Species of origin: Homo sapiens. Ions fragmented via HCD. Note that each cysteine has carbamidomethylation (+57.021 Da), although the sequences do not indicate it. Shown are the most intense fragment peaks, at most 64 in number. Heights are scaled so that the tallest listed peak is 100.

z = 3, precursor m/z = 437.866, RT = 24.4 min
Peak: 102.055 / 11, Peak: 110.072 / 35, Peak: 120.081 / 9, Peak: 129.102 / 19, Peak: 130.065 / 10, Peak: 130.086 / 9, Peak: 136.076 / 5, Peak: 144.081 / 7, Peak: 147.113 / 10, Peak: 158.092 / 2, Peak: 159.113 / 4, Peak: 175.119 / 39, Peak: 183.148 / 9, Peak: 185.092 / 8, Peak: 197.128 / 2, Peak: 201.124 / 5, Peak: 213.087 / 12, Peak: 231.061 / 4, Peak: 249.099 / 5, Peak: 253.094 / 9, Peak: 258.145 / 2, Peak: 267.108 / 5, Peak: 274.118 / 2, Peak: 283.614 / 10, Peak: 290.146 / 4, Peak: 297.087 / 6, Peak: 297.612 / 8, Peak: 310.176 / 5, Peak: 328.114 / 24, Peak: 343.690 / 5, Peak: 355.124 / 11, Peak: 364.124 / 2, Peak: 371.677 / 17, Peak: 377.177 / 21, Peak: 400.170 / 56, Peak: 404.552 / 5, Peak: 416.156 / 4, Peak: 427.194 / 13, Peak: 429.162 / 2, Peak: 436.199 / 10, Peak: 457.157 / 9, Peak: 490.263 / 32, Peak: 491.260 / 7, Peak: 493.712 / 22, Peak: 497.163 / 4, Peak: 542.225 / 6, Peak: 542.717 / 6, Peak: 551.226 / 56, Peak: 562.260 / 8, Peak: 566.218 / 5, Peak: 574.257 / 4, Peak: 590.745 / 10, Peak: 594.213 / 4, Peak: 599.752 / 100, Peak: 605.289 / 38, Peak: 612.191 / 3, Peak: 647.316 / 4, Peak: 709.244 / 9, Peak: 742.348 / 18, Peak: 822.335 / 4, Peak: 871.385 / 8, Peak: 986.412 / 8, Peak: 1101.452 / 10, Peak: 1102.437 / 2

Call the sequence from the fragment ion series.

Taking the precursor at m/z 437.866 with its charge of 3+, we get a neutral mass of 1310.576 Da.

Reading the y ions from the C-terminus, with water plus a proton (19.018) as the start:
y1 175.119: +156.101 = R
y2 290.146: +115.027 = D
y3 377.177: +87.031 = S
y4 490.263: +113.086 = L/I
y5 605.289: +115.026 = D
y6 742.348: +137.059 = H
y7 871.385: +129.037 = E
y8 986.412: +115.027 = D
y9 1101.452: +115.040 = D
Final y -> MH+: 210.13 = possibly L/I + P (order not shown)

That gives (210.13 Da)DDEHDLSDR; these steps do not settle the rest. I and L are not distinguished.

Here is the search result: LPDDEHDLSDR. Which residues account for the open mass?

210.13 Da is LP, whose residues add up to 210.137.
Its calculated mass is 1310.574 Da, and the precursor gives 1310.576.

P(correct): 99%
What each peak is:
175.119 → y1
290.146 → y2
377.177 → y3
490.263 → y4
605.289 → y5
742.348 → y6
371.677 → y6++
871.385 → y7
436.199 → y7++
986.412 → y8
493.712 → y8++
1101.452 → y9
551.226 → y9++
599.752 → y10++
400.170 → y10+++
158.092 → y1-NH3
427.194 → y7-H2O++
542.225 → y9-H2O++
542.717 → y9-NH3++
590.745 → y10-H2O++
183.148 → a2
185.092 → internal PD-CO
201.124 → internal LS
213.087 → internal PD
231.061 → internal DD
249.099 → internal EH-H2O
253.094 → internal HD
267.108 → internal EH
328.114 → internal PDD
457.157 → internal PDDE
497.163 → internal DDEH
594.213 → internal PDDEH
709.244 → internal PDDEHD
102.055 → imm E
110.072 → imm H